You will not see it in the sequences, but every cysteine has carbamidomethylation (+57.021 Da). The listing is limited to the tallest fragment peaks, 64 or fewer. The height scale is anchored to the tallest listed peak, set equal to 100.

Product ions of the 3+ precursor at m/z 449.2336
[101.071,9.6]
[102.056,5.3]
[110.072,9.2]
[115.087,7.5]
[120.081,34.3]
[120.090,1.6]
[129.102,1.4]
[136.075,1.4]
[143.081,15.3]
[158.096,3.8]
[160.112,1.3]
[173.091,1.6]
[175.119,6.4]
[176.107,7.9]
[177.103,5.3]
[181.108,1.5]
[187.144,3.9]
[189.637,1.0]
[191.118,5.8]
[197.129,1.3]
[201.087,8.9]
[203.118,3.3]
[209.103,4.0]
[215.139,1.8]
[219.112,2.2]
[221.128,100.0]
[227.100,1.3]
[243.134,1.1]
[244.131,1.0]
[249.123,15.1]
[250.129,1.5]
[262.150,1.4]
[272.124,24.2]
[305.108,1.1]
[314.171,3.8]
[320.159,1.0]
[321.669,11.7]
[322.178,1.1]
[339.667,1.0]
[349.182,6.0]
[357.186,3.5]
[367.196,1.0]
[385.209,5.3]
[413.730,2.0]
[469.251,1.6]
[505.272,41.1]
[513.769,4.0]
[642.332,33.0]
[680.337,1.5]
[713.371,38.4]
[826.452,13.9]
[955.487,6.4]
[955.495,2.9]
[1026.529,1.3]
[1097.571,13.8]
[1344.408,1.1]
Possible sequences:
1. TFAAEIAHGVSSR, 99%
Share of listed intensity explained: 88%
Bonds covered: 10 of 12
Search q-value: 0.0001
Neutral mass: 1344.679 Da
Explained peaks: 102.056 Imm-E, 110.072 Imm-H, 115.087 int. AA-CO, 120.081 Imm-F, 143.081 int. AA, 173.091 int. AE-CO, 175.119 y1, 181.108 int. AH-CO, 191.118 int. FA-CO, 201.087 int. AE, 209.103 int. AH, 215.139 int. EI-CO, 219.112 int. FA, 221.128 a2, 243.134 int. EI, 244.131 int. GVS, 249.123 b2, 262.150 y2, 272.124 int. AAE, 314.171 int. AEI, 320.159 b3, 321.669 y6++, 349.182 y3, 357.186 y7++, 385.209 int. AAEI, 413.730 y8++, 505.272 y5, 513.769 y10++, 642.332 y6, 713.371 y7, 826.452 y8, 955.495 y9, 1026.529 y10, 1097.571 y11

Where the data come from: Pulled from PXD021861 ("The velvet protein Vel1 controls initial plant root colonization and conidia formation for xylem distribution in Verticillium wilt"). The sample originates from Verticillium dahliae JR2. The sample: strain: JR2; material: mycelium; medium: potato dextrose medium; time: 72 h growth; extract: GFP-Trap affinity pull-down. The peptides result from digestion with trypsin. Note that the instrument was Q Exactive HF. The software merged each recognised isotope cluster into one peak at charge 1.